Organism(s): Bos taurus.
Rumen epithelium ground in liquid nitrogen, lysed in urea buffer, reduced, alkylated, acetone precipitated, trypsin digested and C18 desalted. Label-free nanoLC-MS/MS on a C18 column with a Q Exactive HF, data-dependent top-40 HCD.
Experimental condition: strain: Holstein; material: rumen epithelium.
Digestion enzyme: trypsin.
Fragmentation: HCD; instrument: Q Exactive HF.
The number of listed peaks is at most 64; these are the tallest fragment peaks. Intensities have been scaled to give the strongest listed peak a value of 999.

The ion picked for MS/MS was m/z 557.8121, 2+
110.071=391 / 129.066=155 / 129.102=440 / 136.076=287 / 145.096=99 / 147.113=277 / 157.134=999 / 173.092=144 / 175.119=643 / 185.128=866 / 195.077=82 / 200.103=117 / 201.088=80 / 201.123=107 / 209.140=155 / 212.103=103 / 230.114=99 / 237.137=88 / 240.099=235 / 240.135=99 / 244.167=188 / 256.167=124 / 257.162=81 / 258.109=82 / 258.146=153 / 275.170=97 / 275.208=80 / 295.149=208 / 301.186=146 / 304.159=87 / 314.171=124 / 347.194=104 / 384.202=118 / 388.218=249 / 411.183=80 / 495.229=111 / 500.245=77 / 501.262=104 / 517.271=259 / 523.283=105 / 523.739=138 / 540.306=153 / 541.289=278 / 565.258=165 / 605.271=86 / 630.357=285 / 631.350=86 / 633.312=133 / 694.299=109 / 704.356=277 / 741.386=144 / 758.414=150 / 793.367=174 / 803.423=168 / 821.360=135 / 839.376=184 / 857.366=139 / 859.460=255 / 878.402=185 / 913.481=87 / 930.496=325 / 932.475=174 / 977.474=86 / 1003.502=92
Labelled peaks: 147.113 [y1 +K] | 275.170 [y2 +Q] | 517.271 [y4 +NQ] | 630.357 [y5 +L] | 758.414 [y6 +Q] | 859.460 [y7 +T] | 930.496 [y8 +A] | 185.128 [b2 +AL] | 256.167 [b3 +A] | 129.102 [y1-H2O] | 257.162 [y2-H2O] | 258.146 [y2-NH3] | 500.245 [y4-NH3] | 741.386 [y6-NH3] | 913.481 [y8-NH3] | 157.134 [a2]
Best match: ALATQLNQQK (confidence 99%)
PTMs: none
Precursor error: -4.1 ppm
Intensity explained: 38%
Bonds covered: 7 of 9
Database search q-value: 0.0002
Protein match: Dystonin (DST, A0AAA9SCC2)
Precursor neutral mass: 1113.610 Da